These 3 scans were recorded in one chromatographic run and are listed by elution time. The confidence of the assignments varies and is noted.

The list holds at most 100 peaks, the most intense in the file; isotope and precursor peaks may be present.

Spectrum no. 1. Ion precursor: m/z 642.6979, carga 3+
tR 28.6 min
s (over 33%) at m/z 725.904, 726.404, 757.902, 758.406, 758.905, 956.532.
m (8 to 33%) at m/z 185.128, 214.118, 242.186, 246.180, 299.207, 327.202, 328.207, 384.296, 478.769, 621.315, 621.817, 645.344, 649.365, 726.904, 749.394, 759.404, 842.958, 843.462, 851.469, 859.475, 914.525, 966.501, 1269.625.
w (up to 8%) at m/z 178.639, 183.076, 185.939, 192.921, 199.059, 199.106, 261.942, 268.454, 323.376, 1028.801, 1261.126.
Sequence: IKGIPGPTGTIRGEM[Oxidation]GVVK
Match confidence: low
Precursor neutral mass: 1925.072 Da
Assignments: 757.902 [y15++]; 725.904 [y15-CH4SO++]; 726.404 [y15-CH4SO++ iso1]; 758.406 [y15++ iso1]; 758.905 [y15++ iso2]; 842.958 [y17++]; 246.180 [y2]; 749.394 [y15-NH3++]; 726.904 [y15-CH4SO++ iso2]; 299.207 [b3]; 843.462 [y17++ iso1]; 759.404 [y15++ iso3]; 242.186 [b2]

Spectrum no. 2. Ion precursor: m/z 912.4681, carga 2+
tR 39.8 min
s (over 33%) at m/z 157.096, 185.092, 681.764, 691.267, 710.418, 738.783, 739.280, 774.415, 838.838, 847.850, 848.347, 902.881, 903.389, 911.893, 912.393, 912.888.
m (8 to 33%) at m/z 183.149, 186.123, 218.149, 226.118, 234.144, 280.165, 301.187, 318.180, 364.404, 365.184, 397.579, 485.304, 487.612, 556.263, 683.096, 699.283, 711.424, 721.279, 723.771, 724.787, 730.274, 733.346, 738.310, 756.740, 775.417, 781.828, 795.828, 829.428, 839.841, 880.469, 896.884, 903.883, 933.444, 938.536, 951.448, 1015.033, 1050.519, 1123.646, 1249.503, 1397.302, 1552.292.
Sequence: FGIFGDGKEVPQLAM[Oxidation]AK
Match confidence: fairly high
Matched intensity: 28%; Protein's organism: Flavobacterium johnsoniae; Precursor neutral mass: 1822.922 Da; Order not shown by the fragments: F1-I3, F4-E9, P11-A14, A16-K17
Assignments: 710.418 [y7-CH4SO]; 774.415 [y7]; 1050.519 [b10]; 485.304 [y5-CH4SO]; 218.149 [y2]; 775.417 [y7 iso1]; 1123.646 [y11-CH4SO]; 711.424 [y7-CH4SO iso1]; 365.184 [y3]; 933.444 [b9-H2O]; 318.180 [b3]; 951.448 [b9]; 880.469 [precursor-CH4SO++]; 301.187 [y3-CH4SO]

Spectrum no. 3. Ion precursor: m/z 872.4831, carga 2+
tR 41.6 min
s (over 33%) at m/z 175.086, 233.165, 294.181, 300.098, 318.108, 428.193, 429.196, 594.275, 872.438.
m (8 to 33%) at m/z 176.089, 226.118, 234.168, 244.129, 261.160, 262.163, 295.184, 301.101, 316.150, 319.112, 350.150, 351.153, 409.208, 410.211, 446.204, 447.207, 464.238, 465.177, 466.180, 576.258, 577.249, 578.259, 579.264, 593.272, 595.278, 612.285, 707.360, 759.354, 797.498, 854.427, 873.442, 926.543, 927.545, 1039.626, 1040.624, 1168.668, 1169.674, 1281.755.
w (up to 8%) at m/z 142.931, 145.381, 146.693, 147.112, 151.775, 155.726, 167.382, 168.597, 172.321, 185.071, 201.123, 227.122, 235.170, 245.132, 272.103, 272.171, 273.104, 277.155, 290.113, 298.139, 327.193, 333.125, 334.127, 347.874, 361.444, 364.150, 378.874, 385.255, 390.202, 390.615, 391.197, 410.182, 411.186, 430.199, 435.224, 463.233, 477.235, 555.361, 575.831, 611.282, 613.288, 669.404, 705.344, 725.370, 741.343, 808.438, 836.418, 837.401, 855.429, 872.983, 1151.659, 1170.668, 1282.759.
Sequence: VTDFIELEKNGIIPR
Match confidence: fairly high
Matched intensity: 14%; Protein's organism: Flavobacterium johnsoniae; Precursor neutral mass: 1742.952 Da; Order not shown by the fragments: V1-T2, G11-I12, P14-R15
Assignments: 1168.668 [y10]; 1169.674 [y10 iso1]; 1281.755 [y11]; 926.543 [y8]; 1039.626 [y9]; 316.150 [b3]; 797.498 [y7]; 927.545 [y8 iso1]; 1040.624 [y9 iso1]; 669.404 [y6]; 272.171 [y2]; 1282.759 [y11 iso1]; 555.361 [y5]; 298.139 [b3-H2O]; 385.255 [y3]; 705.344 [b6]; 1170.668 [y10 iso2]; 201.123 [b2]; 575.831 [y10-H2O++]

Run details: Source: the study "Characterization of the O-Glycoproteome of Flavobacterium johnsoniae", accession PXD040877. The sample was taken from Flavobacterium johnsoniae UW101. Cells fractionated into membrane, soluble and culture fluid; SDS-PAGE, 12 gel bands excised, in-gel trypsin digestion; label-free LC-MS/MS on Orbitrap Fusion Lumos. The sample: strain: UW101; extract: SDS-PAGE gel bands, trypsin digest. The proteins were cleaved with trypsin. Tandem mass spectra were obtained on Orbitrap Fusion Lumos.